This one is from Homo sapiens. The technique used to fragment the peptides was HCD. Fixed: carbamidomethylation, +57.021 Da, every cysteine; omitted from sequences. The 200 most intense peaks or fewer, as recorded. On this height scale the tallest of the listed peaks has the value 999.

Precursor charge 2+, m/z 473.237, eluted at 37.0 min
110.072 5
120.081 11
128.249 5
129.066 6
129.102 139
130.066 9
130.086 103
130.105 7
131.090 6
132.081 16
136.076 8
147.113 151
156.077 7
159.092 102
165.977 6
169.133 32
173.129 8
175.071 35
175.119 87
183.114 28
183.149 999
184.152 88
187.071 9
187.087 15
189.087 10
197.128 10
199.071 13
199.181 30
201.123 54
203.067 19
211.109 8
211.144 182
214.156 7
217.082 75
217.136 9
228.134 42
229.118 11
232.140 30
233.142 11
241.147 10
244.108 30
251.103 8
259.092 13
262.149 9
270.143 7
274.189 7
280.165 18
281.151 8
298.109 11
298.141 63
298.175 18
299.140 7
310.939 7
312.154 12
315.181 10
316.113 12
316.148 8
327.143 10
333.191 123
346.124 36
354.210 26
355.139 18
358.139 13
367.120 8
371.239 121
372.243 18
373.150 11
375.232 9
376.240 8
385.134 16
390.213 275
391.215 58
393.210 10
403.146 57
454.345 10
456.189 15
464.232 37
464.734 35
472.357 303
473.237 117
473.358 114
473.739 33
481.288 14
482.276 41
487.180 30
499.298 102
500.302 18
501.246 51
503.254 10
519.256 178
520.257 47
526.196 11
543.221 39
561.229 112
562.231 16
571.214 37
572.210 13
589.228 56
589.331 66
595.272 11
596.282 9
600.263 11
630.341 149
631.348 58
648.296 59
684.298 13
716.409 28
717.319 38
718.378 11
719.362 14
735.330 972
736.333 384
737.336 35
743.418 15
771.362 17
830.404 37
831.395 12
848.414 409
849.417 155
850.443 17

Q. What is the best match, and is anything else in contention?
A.
  PLSEEGWK	0.99

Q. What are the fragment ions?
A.
| m/z | ion |
|---|---|
| 129.102 | y1-H2O |
| 130.086 | y1-NH3 |
| 130.105 | y1-H2O isotope |
| 131.090 | y1-NH3 isotope |
| 147.113 | y1 |
| 159.092 | imm. W |
| 173.129 | int LS-CO |
| 183.114 | int LS-H2O |
| 183.149 | a2 |
| 184.152 | a2 isotope |
| 187.071 | int EG |
| 189.087 | int SE-CO |
| 199.071 | int SE-H2O |
| 201.123 | int LS |
| 211.144 | b2 |
| 217.082 | int SE |
| 244.108 | int GW |
| 259.092 | int EE |
| 280.165 | b3-H2O |
| 298.175 | b3 |
| 315.181 | y2-H2O |
| 316.113 | int EEG |
| 333.191 | y2 |
| 346.124 | int SEE |
| 355.139 | int EGW-H2O |
| 373.150 | int EGW |
| 390.213 | y3 |
| 391.215 | y3 isotope |
| 403.146 | int SEEG |
| 464.232 | precursor-H2O^2+ |
| 464.734 | precursor-H2O^2+ isotope |
| 473.237 | precursor^2+ |
| 473.739 | precursor^2+ isotope |
| 501.246 | y4-H2O |
| 519.256 | y4 |
| 520.257 | y4 isotope |
| 595.272 | b6-H2O |
| 648.296 | y5 |
| 717.319 | y6-H2O |
| 735.330 | y6 |
| 736.333 | y6 isotope |
| 737.336 | y6 2nd isotope |
| 830.404 | y7-H2O |
| 831.395 | y7-NH3 |
| 848.414 | y7 |
| 849.417 | y7 isotope |

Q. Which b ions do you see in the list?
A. b2 and b3.

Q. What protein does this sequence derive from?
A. Histone deacetylase 7 (HDAC7, Q8WUI4), residues 866 to 873.

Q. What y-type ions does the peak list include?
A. y1, y2, y3, y4, y5, y6 and y7.

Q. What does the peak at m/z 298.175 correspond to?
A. m/z 298.175, ion b3, the first 3 residues (PLS), charge 1+.